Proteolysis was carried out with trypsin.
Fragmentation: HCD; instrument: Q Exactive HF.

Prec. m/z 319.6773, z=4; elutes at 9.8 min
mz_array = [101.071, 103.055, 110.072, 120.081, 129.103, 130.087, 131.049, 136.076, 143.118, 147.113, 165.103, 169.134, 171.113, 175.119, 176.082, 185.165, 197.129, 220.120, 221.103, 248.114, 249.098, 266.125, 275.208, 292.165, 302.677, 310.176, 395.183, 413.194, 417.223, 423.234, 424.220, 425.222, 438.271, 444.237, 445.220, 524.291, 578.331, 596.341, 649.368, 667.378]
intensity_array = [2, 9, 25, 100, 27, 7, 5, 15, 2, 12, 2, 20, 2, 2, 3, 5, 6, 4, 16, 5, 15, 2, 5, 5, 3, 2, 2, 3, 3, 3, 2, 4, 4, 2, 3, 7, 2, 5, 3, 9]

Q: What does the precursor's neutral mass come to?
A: A neutral mass of 1274.680 Da follows from (m/z − 1.00728) × 4.

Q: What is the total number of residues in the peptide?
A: 11 residues.

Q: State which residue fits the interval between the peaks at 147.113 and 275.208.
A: That is a gap of 128.095, so it matches lysine (K) (residue mass 128.095).

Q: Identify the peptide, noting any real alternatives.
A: FQHPVAGTYKK - 0.99

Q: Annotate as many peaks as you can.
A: 147.113 -> y1+, 275.208 -> y2+, 438.271 -> y3+, 596.341 -> y5+, 667.378 -> y6+, 413.194 -> b3+, 129.103 -> y1-H2O+, 130.087 -> y1-NH3+, 578.331 -> y5-H2O+, 649.368 -> y6-H2O+, 395.183 -> b3-H2O+, 143.118 -> VA-CO internal, 169.134 -> PV-CO internal, 171.113 -> VA internal, 197.129 -> PV internal, 266.125 -> QH internal, 292.165 -> YK internal, 101.071 -> imm. Q, 110.072 -> imm. H, 120.081 -> imm. F, 136.076 -> imm. Y

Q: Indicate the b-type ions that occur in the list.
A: b3.

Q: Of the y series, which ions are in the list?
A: y1, y2, y3, y5 and y6.

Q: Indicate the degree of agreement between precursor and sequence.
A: Theoretical m/z = 319.6766, thus error = +2.3 ppm.